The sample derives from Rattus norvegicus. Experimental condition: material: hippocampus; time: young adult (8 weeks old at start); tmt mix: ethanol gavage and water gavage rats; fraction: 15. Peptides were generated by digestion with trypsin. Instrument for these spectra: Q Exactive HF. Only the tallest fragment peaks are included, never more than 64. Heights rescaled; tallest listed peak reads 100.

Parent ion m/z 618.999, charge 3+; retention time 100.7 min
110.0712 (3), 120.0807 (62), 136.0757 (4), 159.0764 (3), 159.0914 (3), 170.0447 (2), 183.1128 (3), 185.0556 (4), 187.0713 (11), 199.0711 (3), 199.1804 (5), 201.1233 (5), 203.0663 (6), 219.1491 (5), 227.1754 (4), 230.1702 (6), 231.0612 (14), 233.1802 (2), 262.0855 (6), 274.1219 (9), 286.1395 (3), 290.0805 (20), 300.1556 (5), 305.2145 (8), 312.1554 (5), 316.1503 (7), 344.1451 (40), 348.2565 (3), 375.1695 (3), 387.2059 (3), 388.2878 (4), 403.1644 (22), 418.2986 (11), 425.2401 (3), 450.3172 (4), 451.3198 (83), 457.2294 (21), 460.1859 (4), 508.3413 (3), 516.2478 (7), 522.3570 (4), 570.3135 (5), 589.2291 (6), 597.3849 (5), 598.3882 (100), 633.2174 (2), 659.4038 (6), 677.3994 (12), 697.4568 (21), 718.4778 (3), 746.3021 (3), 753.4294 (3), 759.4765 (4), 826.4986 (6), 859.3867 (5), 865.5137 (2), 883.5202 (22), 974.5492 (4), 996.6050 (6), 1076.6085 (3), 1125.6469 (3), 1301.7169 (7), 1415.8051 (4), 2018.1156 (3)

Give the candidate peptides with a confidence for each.
DDIIIC[Carbamidomethyl]EIGEVFK[TMTpro] [confident]

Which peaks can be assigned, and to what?
y2 at 598.3882 | y1 at 451.3198 | immonium F at 120.0807 | b3 at 344.1451 | internal IC[Carbamidomethyl]E at 403.1644 | y5 at 883.5202 | y3 at 697.4568 | b4 at 457.2294 | internal C[Carbamidomethyl]E at 290.0805 | b2 at 231.0612 | internal GE at 187.0713 | internal IC[Carbamidomethyl] at 274.1219 | cleaved tag at 305.2145 | a3 at 316.1503 | internal IIC[Carbamidomethyl]E at 516.2478 | a2 at 203.0663 | internal C[Carbamidomethyl]E-28 at 262.0855 | y6 at 996.6050 | y4 at 826.4986 | b7 at 859.3867 | b5 at 570.3135 | internal EIG at 300.1556 | internal II-28 at 199.1804 | internal C[Carbamidomethyl]EIG at 460.1859 | internal II at 227.1754 | internal IIC[Carbamidomethyl] at 387.2059 | internal GE-28 at 159.0764 | y7 at 1125.6469 | internal GEV at 286.1395 | y5-18 at 865.5137

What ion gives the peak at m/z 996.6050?
Ion: y6. m/z: 996.6050. Corresponds to the last 6 residues (IGEVFK), charge 1+.

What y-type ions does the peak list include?
y1, y2, y3, y4, y5, y6 and y7.

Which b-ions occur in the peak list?
b2, b3, b4, b5 and b7.

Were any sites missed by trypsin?
No, none.